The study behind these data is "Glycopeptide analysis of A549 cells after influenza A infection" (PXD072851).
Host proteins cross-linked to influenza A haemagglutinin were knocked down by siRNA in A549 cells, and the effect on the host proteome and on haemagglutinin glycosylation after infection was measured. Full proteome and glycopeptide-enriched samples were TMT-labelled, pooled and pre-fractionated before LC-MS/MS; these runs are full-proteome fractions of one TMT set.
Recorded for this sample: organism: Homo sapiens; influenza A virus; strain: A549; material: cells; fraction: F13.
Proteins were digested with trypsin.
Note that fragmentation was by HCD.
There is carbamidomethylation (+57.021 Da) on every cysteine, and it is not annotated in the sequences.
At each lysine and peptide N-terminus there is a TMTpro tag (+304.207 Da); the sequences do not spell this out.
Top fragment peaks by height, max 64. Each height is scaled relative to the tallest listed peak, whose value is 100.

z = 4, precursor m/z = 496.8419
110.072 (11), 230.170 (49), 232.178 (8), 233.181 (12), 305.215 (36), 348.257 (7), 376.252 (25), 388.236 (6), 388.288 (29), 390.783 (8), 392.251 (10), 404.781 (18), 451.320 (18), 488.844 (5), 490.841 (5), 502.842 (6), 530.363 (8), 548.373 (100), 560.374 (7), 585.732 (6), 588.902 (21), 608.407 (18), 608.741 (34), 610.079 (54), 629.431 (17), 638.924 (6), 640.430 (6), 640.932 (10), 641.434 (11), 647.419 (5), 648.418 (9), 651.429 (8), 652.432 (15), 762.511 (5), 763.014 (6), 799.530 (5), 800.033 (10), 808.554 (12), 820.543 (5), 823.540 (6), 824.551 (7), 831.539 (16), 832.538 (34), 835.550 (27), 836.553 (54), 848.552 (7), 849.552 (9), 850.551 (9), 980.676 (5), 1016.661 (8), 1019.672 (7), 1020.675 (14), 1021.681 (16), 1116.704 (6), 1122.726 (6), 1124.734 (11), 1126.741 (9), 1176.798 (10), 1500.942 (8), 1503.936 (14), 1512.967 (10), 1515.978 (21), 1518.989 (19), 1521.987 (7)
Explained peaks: y1 +K = 451.320, y2 +P = 548.373, y3 +K = 980.676, y3^2 = 490.841, y5 +PV = 1176.798, y5^2 = 588.902, b1 +A = 376.252, b2 +K = 808.554, b2^2 = 404.781, b4^2 +PV = 502.842, y2-H2O = 530.363, a1 = 348.257, internal KPV = 629.431, cleaved tag = 305.215
Best candidate: AKPVKPK 99%
Mods: only the fixed ones | Molecular formula: C68[13C]28H166N14[15N]8O20 | Calculated mass: 1983.3351 Da | Mass error: +1.7 ppm | Bond coverage: 5 of 6 | Order taken from the database: P3-V4